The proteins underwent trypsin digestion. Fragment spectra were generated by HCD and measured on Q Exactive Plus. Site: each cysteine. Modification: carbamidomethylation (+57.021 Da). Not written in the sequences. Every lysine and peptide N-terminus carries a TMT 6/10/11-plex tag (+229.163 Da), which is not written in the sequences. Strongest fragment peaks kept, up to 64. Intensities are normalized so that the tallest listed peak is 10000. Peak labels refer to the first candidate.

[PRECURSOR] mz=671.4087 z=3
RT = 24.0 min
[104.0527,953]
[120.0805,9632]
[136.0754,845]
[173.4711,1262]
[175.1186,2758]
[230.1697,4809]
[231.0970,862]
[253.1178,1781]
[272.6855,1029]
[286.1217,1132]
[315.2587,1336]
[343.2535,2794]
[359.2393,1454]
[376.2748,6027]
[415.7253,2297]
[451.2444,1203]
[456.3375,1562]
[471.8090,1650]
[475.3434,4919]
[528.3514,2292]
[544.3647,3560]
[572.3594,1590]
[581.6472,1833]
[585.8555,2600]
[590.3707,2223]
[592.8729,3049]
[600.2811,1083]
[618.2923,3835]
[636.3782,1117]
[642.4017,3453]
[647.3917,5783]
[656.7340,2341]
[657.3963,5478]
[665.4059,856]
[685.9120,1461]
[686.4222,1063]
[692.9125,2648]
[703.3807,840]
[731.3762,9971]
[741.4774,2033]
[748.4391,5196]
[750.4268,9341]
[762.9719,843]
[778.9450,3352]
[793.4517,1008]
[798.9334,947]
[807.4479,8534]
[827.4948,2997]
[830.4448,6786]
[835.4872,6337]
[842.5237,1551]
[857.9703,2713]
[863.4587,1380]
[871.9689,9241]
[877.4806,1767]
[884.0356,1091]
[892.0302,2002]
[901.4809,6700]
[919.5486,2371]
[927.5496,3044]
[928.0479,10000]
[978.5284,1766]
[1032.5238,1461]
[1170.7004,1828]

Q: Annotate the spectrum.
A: 175.1186 (y(1)) | 230.1697 (whole tag) | 315.2587 (a(1)) | 343.2535 (b(1)) | 359.2393 (y(3)) | 456.3375 (b(2)) | 585.8555 (y(8)^2+) | 636.3782 (y(9)^2+) | 642.4017 (b(4)) | 665.4059 (parent-H2O^3+) | 685.9120 (y(10)^2+) | 750.4268 (y(11)^2+) | 762.9719 (b(10)^2+) | 778.9450 (y(12)^2+) | 827.4948 (b(11)^2+) | 835.4872 (y(13)^2+) | 842.5237 (b(6)) | 884.0356 (b(12)^2+) | 919.5486 (b(13)^2+) | 1170.7004 (y(8))

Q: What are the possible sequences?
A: ILGEVTPEKVEIAR (confidence 99%)
Apparently also in the isolation window: DDGTIVAMTETGDVK (3+), giving 376.2748 (y(1)) | 475.3434 (y(2)) | 590.3707 (y(3)) | 618.2923 (b(4)) | 647.3917 (y(4)) | 731.3762 (b(5)) | 748.4391 (y(5)) | 830.4448 (b(6)) | 877.4806 (y(6)) | 901.4809 (b(7)) | 978.5284 (y(7)) | 1032.5238 (b(8))